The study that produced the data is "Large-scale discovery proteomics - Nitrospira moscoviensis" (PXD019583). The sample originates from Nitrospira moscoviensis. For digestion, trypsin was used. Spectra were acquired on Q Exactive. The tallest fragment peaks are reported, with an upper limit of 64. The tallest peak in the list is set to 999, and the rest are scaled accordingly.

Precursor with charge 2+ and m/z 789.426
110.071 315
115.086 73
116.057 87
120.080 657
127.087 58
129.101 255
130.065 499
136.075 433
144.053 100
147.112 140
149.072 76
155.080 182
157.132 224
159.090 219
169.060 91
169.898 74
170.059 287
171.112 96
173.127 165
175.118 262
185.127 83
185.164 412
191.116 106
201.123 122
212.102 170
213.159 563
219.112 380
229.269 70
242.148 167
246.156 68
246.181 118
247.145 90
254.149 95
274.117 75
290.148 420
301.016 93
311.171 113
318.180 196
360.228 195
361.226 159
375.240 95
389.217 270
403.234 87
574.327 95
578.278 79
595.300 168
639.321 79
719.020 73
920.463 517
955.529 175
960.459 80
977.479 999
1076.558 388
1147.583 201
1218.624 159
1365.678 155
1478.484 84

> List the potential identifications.
IVFAAVGPVEFC[+57.0215]LR
Assignment confidence: very strong, 99%

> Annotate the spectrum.
120.080 = imm. F; 127.087 = int. GP-CO; 155.080 = int. GP; 171.112 = int. AV; 175.118 = y(1)+; 185.164 = a(2)+; 191.116 = int. FA-CO; 213.159 = b(2)+; 219.112 = int. FA; 242.148 = int. AAV; 247.145 = int. VF; 254.149 = int. VGP; 290.148 = int. FAA; 318.180 = int. VFA; 360.228 = b(3)+; 389.217 = int. VFAA; 578.278 = y(4)-NH3+; 595.300 = y(4)+; 920.463 = y(7)+; 960.459 = y(8)-NH3+; 977.479 = y(8)+; 1076.558 = y(9)+; 1147.583 = y(10)+; 1218.624 = y(11)+; 1365.678 = y(12)+

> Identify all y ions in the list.
y1, y4, y7, y8, y9, y10, y11 and y12.